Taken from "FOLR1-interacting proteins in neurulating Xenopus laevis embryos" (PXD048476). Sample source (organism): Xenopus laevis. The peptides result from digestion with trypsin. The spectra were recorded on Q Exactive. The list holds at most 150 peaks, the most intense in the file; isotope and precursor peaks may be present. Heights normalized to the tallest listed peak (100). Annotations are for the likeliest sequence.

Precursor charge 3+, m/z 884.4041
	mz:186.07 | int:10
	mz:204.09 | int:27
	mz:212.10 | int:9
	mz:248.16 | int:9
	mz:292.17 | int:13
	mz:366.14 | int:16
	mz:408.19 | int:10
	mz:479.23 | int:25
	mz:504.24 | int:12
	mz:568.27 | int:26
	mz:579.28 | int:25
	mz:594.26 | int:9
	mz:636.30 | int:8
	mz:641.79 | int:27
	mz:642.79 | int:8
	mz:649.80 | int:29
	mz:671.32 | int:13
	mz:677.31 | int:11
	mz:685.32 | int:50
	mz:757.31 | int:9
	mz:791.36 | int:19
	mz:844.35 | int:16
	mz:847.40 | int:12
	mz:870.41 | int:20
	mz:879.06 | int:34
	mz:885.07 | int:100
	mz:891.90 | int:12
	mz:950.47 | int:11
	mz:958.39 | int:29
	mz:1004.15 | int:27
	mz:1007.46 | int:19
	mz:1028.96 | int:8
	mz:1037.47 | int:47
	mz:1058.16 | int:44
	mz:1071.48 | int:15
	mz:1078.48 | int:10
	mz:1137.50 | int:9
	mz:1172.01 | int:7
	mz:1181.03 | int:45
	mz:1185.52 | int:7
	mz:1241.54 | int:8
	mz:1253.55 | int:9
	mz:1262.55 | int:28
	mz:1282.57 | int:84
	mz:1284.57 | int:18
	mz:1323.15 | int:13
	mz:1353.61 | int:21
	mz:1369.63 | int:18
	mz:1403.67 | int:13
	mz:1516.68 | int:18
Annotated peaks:
mz,ion
212.10,PN internal
248.16,y2
292.17,b2
408.19,y3
479.23,y4
504.24,b9++
568.27,b10++
579.28,b5
594.26,y5
641.79,y11++
649.80,b11++
677.31,y12++
685.32,b12++
757.31,y6
844.35,y7
847.40,b15++
870.41,b8
958.39,y8
1007.46,b9
1071.48,y9
1078.48,b19-NH3++
1172.01,y21-NH3++
1185.52,y10
1253.55,y22-NH3++
1282.57,y11
1353.61,y12
1369.63,b12
1516.68,y13
Matches:
1. KYSAEPGHHQYAPNINSYDAC[Carbamidomethyl]TK (almost certain)
PTMs: carbamidomethylation on C21 | Molecular formula: C115H167N33O38S | Share of listed intensity explained: 51% | Neutral mass: 2650.190 Da